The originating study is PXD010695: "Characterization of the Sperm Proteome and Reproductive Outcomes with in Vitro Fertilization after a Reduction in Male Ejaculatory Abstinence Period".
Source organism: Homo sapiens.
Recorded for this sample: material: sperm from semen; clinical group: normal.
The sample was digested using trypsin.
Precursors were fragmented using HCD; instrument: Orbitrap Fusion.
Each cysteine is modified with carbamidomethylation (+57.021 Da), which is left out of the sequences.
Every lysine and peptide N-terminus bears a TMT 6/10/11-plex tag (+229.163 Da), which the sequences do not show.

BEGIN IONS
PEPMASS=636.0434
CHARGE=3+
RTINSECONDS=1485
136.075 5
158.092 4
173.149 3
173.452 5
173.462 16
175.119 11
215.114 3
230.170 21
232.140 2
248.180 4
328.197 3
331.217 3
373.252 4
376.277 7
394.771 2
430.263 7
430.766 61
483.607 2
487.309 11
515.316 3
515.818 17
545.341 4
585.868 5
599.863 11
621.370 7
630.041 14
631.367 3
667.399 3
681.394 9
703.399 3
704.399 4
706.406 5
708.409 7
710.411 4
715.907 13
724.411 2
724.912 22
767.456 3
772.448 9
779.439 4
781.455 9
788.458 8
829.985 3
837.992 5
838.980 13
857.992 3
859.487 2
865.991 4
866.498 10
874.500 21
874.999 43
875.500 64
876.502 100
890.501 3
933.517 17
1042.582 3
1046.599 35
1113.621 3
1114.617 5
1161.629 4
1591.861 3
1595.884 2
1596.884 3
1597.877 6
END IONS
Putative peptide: TGKDLGPAYSILGR (almost certain)
Modifications: only the fixed ones; Calculated mass: 1905.1089 Da; Cleavages seen: 12 of 13; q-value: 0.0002; Species: Homo sapiens
Peaks accounted for:
175.119	y1
232.140	y2
545.341	y5
708.409	y6
779.439	y7
876.502	y8
933.517	y9
1046.599	y10
1161.629	y11
788.458	y13 2+
331.217	b1
373.252	b3 2+
430.766	b4 2+
487.309	b5 2+
515.818	b6 2+
599.863	b8 2+
681.394	b9 2+
724.912	b10 2+
781.455	b11 2+
837.992	b12 2+
866.498	b13 2+
158.092	y1-NH3
215.114	y2-NH3
328.197	y3-NH3
715.907	b10-H2O 2+
772.448	b11-H2O 2+
857.992	b13-NH3 2+
630.041	prec-H2O 3+
136.075	imm(Y)
230.170	cleaved tag